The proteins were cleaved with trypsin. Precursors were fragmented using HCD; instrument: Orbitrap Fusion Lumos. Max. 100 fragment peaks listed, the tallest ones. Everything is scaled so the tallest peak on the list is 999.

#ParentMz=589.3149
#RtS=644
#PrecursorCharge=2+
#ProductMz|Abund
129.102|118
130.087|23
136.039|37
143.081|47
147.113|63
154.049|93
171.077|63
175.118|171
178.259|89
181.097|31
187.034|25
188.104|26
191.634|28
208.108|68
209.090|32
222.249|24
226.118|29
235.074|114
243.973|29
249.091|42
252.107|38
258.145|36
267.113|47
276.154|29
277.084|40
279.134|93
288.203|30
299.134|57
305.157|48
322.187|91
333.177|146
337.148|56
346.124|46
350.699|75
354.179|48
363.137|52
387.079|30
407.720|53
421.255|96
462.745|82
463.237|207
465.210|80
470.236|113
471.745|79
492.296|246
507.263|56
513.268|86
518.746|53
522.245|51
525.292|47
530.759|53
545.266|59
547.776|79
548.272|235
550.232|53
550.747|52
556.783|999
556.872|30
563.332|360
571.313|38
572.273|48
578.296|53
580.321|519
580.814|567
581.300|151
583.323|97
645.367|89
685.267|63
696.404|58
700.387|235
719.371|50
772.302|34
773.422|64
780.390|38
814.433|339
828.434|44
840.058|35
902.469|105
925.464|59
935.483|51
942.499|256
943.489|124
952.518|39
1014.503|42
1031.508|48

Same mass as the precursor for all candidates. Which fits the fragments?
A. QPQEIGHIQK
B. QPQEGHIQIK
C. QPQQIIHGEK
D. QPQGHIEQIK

Answer: C

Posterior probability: 0.90
Assignments: y1-18 = 129.102, y1-17 = 130.087, y1 = 147.113, b2-18 = 208.108, b2-17 = 209.090, b2 = 226.118, y2-18 = 258.145, y2 = 276.154, y3 = 333.177, b3-17 = 337.148, b3 = 354.179, int IIHG = 421.255, b4-17 = 465.210, y4 = 470.236, b9-18^2+ = 507.263, y9^2+ = 525.292, b5-17 = 578.296, precursor-18^2+ = 580.321, precursor-17^2+ = 580.814, y5 = 583.323, y6 = 696.404, b7-17 = 828.434, b8 = 902.469, y8-17 = 935.483, y8 = 952.518, b9-17 = 1014.503, b9 = 1031.508